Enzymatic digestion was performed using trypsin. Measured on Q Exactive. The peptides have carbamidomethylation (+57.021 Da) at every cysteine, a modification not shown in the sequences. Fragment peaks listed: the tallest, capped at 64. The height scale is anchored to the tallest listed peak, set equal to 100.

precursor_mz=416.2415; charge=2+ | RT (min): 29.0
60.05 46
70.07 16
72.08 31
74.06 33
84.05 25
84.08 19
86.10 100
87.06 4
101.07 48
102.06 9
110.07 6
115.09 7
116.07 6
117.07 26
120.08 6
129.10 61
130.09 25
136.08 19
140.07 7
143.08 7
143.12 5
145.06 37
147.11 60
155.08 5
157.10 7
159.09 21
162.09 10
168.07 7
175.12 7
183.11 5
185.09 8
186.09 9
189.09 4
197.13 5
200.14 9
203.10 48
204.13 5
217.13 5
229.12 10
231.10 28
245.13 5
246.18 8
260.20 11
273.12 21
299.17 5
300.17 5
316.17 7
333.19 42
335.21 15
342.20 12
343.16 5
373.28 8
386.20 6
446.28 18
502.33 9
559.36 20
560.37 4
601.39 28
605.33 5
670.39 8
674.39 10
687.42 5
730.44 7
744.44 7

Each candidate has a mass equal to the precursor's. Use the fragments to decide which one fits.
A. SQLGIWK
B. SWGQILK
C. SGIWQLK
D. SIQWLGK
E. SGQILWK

SGQILWK, choice E.

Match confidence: 99%
Matched peaks: {"147.11": "y1", "333.19": "y2", "446.28": "y3", "559.36": "y4", "687.42": "y5", "744.44": "y6", "145.06": "b2", "273.12": "b3", "386.20": "b4", "129.10": "y1-H2O", "130.09": "y1-NH3", "316.17": "y2-NH3", "670.39": "y5-NH3", "60.05": "a1", "117.07": "a2", "245.13": "a3", "186.09": "GQ internal", "299.17": "GQI internal", "300.17": "LW internal", "84.05": "immonium Q-NH3", "84.08": "immonium K-NH3", "86.10": "immonium L/I", "101.07": "immonium Q", "159.09": "immonium W", "560.37": "y4 isotope"}